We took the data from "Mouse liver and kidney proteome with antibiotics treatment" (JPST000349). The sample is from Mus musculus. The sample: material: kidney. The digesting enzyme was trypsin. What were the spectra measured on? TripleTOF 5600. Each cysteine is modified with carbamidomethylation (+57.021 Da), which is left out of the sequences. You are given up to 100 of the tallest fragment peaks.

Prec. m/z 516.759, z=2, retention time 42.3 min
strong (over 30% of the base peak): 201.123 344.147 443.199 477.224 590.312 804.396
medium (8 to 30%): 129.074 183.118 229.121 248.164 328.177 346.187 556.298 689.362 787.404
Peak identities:
a2 201.123
b2 229.121
y4-H2O 328.177
b3 344.147
y4 346.187
y5 477.224
b5 556.298
y6 590.312
y8 804.396
Best candidate: DIDVIMGGGR - 99%
Theoretical neutral mass: 1031.5070 Da | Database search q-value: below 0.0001 | Order not shown by the fragments: D1-I2, G7-R10